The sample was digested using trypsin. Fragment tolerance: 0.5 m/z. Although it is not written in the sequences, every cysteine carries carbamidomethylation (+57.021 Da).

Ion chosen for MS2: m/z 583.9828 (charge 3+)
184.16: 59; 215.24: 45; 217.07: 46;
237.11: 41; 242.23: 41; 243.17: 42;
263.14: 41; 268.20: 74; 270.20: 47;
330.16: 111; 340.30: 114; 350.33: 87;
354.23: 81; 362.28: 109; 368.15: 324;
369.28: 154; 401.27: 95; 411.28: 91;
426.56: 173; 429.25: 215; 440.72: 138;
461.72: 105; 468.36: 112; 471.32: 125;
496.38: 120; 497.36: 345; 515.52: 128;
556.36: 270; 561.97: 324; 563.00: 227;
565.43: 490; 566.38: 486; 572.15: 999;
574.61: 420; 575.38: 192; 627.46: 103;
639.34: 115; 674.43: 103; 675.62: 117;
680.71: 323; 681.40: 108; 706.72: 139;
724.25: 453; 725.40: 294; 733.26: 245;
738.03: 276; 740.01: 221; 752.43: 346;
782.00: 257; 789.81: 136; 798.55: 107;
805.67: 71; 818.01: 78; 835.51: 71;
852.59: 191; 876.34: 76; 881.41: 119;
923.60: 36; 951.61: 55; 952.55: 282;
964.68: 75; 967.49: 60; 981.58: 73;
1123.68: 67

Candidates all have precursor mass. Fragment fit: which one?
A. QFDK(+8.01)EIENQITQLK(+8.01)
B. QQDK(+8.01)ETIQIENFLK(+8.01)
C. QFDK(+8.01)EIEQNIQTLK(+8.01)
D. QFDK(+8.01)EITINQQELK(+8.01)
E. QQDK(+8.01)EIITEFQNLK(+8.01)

It's C: QFDK(+8.01)EIEQNIQTLK(+8.01).

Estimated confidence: near certain
Peak annotations:
268.20 → y2+
497.36 → y4+
724.25 → y6+
852.59 → y7+
981.58 → y8+
680.71 → y11++
738.03 → y12++
627.46 → b10++
798.55 → b13++
835.51 → y7-NH3+
639.34 → b5-NH3+
752.43 → b6-NH3+
440.72 → b7-H2O++
561.97 → b9-H2O++